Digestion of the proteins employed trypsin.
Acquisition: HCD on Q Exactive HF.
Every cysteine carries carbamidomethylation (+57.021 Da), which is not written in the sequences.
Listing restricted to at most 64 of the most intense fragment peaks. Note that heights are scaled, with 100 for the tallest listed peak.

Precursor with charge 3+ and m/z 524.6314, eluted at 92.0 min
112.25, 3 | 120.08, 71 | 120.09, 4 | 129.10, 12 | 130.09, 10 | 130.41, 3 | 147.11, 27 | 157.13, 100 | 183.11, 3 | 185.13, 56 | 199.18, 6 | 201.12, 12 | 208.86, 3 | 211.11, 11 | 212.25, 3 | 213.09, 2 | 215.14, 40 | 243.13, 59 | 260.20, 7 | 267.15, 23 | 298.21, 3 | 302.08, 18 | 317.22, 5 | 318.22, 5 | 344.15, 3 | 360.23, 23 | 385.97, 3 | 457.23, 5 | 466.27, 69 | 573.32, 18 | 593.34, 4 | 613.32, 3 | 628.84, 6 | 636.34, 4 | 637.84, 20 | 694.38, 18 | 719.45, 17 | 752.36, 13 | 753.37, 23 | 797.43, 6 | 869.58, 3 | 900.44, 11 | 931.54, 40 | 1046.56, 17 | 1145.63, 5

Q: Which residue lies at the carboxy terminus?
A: The residue is lysine (K).

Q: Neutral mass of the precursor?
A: Applying (m/z − 1.00728) × 3 yields 1570.872 Da.

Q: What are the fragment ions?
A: y1 +K 147.11; y2 +L 260.20; y6 719.45; y6++ 360.23; y8 +PD 931.54; y8++ 466.27; y9 +D 1046.56; y10 +V 1145.63; y10++ 573.32; y11++ +E 637.84; y12++ +L 694.38; b2 +AL 185.13; b3 +L 298.21; y1-H2O 129.10; y1-NH3 130.09; y11-H2O++ 628.84; a2 157.13; int(DP) 213.09; int(LE-CO) 215.14; int(LE) 243.13; int(LEVD) 457.23; imm(F) 120.08

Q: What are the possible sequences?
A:
- ALLEVDPDFRGVLK (99%)